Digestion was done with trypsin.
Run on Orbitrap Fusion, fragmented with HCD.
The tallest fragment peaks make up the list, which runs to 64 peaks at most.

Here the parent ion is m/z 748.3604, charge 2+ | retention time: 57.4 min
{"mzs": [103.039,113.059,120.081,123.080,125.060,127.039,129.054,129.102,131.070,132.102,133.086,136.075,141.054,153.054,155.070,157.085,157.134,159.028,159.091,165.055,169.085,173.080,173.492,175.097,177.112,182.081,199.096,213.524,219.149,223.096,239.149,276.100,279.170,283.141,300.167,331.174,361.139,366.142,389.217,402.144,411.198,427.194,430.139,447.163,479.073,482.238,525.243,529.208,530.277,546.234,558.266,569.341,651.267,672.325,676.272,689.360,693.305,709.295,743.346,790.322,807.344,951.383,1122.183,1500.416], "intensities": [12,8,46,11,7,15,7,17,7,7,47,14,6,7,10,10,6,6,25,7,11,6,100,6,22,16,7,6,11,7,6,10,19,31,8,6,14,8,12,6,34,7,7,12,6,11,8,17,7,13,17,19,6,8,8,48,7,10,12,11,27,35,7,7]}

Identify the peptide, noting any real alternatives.
M[+15.9949]GAGNVFNPGQQFI 90%

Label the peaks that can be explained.
120.081 -> F immonium, 132.102 -> y1, 276.100 -> b3, 279.170 -> y2, 283.141 -> int PGQ, 389.217 -> y3-18, 411.198 -> int PGQQ, 430.139 -> b5-17, 447.163 -> b5, 482.238 -> b6-64, 529.208 -> b6-17, 546.234 -> b6, 558.266 -> int PGQQF, 676.272 -> b7-17, 689.360 -> y6, 693.305 -> b7, 743.346 -> b8-64, 790.322 -> b8-17, 807.344 -> b8

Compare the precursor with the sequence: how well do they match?
That is an error of +9.2 ppm, since the calculated m/z is 748.3536.

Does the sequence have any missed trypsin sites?
No missed sites.

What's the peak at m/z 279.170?
That peak, m/z 279.170, is y2: the last 2 residues (FI), charge 1+.

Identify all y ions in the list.
y1, y2 and y6.